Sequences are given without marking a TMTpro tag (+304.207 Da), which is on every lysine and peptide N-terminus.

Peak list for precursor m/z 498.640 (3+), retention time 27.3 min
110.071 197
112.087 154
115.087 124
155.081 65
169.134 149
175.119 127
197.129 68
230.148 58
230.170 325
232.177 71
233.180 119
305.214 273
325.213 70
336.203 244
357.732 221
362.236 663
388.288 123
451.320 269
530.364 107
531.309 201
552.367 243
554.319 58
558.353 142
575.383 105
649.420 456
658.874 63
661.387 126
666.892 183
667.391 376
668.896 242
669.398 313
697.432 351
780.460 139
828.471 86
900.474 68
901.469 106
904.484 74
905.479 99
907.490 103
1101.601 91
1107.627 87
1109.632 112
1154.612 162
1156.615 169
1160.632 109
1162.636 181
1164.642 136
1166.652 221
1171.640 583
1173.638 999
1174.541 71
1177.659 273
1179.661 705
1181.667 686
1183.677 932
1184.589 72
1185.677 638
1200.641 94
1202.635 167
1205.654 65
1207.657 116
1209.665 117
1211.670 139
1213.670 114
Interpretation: GPVRMPTK
Confidence in the match: very high, 99%
Mods: only the fixed ones | Elemental formula: C54[13C]14H118N14[15N]4O16S | Calculated mass: 1492.9045 Da | Matched intensity: 23% | Bond coverage: 6 of 7 | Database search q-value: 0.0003 | Protein match: Small ribosomal subunit protein uS10 (RPS20, P60866) | Location: 52-59 | Taxon: Homo sapiens
Interpreted peaks: 451.320 (y1) | 552.367 (y2) | 649.420 (y3) | 325.213 (y3²⁺) | 780.460 (y4) | 362.236 (b1) | 558.353 (b3) | 357.732 (b4²⁺) | 697.432 (b4-NH3) | 828.471 (b5-NH3) | 530.364 (a3) | 112.087 (immonium R-NH3) | 305.214 (tag ion)

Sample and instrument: Sampled organism(s): Homo sapiens. Sample details: strain: LNCaP; material: nuclear lysate. Proteins were proteolysed with trypsin. These are HCD spectra acquired on Orbitrap Exploris 480.